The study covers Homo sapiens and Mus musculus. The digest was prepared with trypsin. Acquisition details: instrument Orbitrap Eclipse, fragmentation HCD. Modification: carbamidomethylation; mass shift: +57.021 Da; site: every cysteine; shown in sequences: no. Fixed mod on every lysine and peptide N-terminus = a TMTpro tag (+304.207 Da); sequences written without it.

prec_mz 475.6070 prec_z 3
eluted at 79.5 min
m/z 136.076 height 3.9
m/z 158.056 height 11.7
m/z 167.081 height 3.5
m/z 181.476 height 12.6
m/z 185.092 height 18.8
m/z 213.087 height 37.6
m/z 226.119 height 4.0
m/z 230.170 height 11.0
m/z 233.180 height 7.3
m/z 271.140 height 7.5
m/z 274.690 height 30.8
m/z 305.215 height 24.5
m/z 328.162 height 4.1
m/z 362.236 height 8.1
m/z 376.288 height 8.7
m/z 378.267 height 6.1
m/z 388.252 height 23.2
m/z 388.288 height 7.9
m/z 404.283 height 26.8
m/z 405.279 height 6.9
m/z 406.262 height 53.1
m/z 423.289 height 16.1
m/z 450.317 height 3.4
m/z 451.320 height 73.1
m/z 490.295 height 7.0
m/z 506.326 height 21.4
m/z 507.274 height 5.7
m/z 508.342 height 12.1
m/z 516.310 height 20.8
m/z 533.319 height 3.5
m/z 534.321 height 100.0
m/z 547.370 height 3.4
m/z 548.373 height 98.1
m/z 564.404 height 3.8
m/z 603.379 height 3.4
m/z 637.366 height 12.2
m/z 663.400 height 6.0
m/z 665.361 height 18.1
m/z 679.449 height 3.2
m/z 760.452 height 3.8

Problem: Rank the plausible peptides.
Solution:
1) TQMPDPK (prob. 99%)

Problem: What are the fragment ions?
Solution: {"PD-28 internal": 185.09, "PD internal": 213.09, "y2(2+)": 274.69, "whole tag": 305.22, "a1": 378.27, "b1": 406.26, "y1": 451.32, "a2": 506.33, "b2-18": 516.31, "b2": 534.32, "y2": 548.37, "a3": 637.37, "y3": 663.40, "b3": 665.36, "y4": 760.45}

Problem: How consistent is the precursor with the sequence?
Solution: Theoretical m/z 475.6070; mass error +0.1 ppm.

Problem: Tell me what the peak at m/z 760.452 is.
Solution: Identity of m/z 760.452: y4 - the last 4 residues (PDPK), charge 1+.